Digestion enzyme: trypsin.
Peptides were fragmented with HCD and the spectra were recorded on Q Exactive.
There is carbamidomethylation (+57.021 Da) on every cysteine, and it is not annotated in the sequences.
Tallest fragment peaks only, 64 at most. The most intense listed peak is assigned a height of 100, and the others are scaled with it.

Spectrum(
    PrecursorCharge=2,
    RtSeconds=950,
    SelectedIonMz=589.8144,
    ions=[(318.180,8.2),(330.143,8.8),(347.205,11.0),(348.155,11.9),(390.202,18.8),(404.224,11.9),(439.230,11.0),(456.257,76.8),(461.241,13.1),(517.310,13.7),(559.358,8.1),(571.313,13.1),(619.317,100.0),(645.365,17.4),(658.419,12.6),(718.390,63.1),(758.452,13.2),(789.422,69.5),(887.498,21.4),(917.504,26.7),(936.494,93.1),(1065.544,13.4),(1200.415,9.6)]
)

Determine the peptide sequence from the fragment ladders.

The neutral mass of the precursor (m/z 589.8144, 2+) is 1177.614 Da.

Take water plus a proton (19.018) as the start and read the y series from the C-terminus:
y ion 456.257: +437.239 = residues left unassigned
y ion 619.317: +163.060 = Y
y ion 718.390: +99.073 = V
y ion 789.422: +71.032 = A
y ion 936.494: +147.072 = F
y ion 1065.544: +129.050 = E
Final y -> MH+: 113.08 = L/I

b ladder as read from the N-terminus, with a proton (1.007) as the base:
b ion 390.202: +389.195 = residues left unassigned
b ion 461.241: +71.039 = A

Together the steps give LEFAVY[437.239 Da], with each open stretch written as its mass. L is written for L/I.

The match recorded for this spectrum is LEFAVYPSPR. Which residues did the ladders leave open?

- PSPR: calculated 437.239, observed 437.239
Whole peptide: calculated 1177.613 Da, measured 1177.614.

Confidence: almost certain
Ions assigned: 619.317 y5+; 936.494 y8+; 456.257 y4+; 789.422 y7+; 718.390 y6+; 390.202 b3+; 1065.544 y9+; 461.241 b4+; 348.155 internal-EFA; 439.230 y4-NH3+; 330.143 internal-EFA-H2O; 318.180 internal-FAV